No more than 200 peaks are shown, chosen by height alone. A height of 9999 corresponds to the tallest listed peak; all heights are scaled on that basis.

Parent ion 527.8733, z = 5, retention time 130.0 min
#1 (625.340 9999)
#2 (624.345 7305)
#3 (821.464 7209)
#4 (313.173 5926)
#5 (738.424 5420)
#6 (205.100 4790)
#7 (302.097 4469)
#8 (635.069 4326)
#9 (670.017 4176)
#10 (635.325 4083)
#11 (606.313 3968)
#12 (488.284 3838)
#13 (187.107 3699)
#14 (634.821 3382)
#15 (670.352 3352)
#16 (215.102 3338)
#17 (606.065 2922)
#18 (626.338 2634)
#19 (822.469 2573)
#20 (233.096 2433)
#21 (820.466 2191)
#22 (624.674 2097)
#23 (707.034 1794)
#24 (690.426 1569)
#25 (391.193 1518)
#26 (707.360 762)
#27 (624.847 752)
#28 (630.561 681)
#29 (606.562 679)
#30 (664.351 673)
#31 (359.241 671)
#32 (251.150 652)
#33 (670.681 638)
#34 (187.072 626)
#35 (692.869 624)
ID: VDADVQHATSLNHSATHLLHEALR
Match confidence: 0.90
Not ruled out: none in contention
Modifications: none
Formula: C112H179N37O37
Backbone bonds with an ion: 8 of 23
Protein: Alanine--tRNA ligase (alaS, Q88EI8)
Taxon: Pseudomonas putida
Measured neutral mass: 2634.330 Da
Order not fixed by the main ion series: V1-D2, A3-Q6, H7-N12, S14-L18, A22-R24
Fragment assignments: [(187.072, "int(DA)"), (187.107, "a2"), (215.102, "b2"), (251.150, "int(HL)"), (302.097, "int(DAD)"), (313.173, "y5++"), (359.241, "y3"), (488.284, "y4"), (624.345, "y11++"), (624.847, "y11++ 13C"), (625.340, "y5"), (626.338, "y5 13C"), (670.017, "y18+++"), (670.352, "y18+++ 13C"), (670.681, "y18+++ 13C2"), (692.869, "y12++"), (738.424, "y6")]

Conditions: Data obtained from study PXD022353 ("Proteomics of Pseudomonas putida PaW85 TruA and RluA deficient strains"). The sample under study is from Pseudomonas putida KT2440. Proteins were cut into peptides with trypsin. These spectra were measured on LTQ Orbitrap XL.